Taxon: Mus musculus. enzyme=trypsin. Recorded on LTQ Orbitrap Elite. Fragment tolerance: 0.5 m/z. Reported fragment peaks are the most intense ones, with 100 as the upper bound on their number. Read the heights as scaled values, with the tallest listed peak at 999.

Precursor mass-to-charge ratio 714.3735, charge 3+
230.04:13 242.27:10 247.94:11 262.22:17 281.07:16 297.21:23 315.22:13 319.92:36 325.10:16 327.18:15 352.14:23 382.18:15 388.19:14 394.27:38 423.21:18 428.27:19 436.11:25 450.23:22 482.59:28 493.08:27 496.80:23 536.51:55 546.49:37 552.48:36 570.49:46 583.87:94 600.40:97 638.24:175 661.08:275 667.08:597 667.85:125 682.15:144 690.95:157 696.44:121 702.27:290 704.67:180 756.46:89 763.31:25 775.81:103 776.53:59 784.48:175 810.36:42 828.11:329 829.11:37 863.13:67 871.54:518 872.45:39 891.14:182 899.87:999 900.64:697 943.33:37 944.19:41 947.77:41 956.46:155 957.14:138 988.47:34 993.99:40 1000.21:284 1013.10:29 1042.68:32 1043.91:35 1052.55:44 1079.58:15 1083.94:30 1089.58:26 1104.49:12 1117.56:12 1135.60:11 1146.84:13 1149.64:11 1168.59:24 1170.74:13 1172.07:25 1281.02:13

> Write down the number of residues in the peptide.
It contains 22 residues.

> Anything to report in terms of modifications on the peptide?
Yes. Reportable: a heavy SILAC label on R11 and a heavy SILAC label on K22.

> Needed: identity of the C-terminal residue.
K (lysine).

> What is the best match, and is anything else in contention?
AASLGSSQPSR(+10)PHVGEAATATK(+8) [99%]

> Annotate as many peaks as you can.
y18++ at 899.87, y20+++ at 667.08, y17++ at 871.54, y16++ at 828.11, b8 at 702.27, y20++ at 1000.21, y18-H2O++ at 891.14, y19+++ at 638.24, y15++ at 784.48, y21+++ at 690.95, y19++ at 956.46, y15-H2O++ or y15-NH3++ at 775.81, y18+++ at 600.40, y8 at 756.46, y6 at 570.49, b11 at 1052.55, b21++ at 993.99, y11 at 1089.58, y10++ at 496.80, b12 at 1149.64

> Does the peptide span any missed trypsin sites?
Zero.

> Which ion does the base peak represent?
It is y18++ at m/z 899.87: the last 18 residues (GSSQPSRPHVGEAATATK), charge 2+.

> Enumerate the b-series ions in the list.
b8, b11, b12 and b21.

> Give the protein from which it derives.
Calpastatin (Cast, P51125), residues 49 to 70.